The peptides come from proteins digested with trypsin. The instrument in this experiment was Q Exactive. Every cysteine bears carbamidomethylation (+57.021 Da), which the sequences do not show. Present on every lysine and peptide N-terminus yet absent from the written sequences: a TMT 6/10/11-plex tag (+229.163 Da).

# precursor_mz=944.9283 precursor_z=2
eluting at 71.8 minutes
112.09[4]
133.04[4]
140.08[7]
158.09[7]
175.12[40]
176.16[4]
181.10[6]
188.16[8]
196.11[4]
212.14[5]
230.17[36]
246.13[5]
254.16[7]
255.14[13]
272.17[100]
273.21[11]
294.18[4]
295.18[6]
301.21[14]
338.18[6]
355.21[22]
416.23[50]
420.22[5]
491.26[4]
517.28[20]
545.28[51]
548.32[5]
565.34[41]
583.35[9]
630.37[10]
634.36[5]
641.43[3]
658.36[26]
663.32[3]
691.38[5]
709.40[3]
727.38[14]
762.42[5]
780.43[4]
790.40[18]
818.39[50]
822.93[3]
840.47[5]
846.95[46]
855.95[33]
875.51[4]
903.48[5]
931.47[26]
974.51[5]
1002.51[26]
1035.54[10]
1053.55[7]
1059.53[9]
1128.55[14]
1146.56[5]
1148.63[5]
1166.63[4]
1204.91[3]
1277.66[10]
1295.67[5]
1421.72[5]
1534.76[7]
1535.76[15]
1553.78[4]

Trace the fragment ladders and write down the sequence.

Precursor record: m/z 944.9283 | charge 2+ | neutral mass 1887.842 Da.

y series, read from the C-terminus, beginning at water plus a proton (19.018):
y1 175.12: +156.10 = R
y2 272.17: +97.05 = P
y 663.32: +391.15 = a gap that this step does not resolve
Difference between MH+ and the last y ion: 1225.53 = a gap that this step does not resolve

We read the b series from the N-terminus, starting from a proton (1.007):
b1 301.21: +300.20 = A with the terminal +229.16
b2 416.23: +115.02 = D
b3 545.28: +129.05 = E
b4 658.36: +113.08 = L/I
b5 818.39: +160.03 = C(+57.02)
b6 931.47: +113.08 = L/I
b7 1002.51: +71.04 = A
b8 1059.53: +57.02 = G

b 1059.53 plus y 663.32 differs from the neutral mass plus two protons by 167.01 = S(+79.97)

The steps fix ADELCLAGS(ph)(391.15 Da)PR, where a mass stands for residues that they leave open. Each L may be isoleucine.

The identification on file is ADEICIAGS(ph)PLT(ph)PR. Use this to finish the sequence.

391.15: PLT(ph), 391.151 by calculation
The whole peptide comes to 1887.841 Da, against 1887.842 measured.

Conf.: 0.99
Assigned peaks: 272.17 -> y2 | 545.28 -> b3 | 416.23 -> b2 | 818.39 -> b5 | 565.34 -> y5-H3PO4 | 175.12 -> y1 | 230.17 -> cleaved tag | 1002.51 -> b7 | 931.47 -> b6 | 658.36 -> b4 | 355.21 -> y3-H3PO4 | 517.28 -> a3 | 790.40 -> a5 | 301.21 -> b1 | 1128.55 -> b9-H3PO4 | 255.14 -> y2-NH3 | 273.21 -> a1 | 630.37 -> a4 | 1059.53 -> b8 | 158.09 -> y1-NH3 | 254.16 -> y2-H2O | 903.48 -> a6 | 974.51 -> a7 | 112.09 -> imm R-NH3 | 133.04 -> imm C(cam) | 663.32 -> y5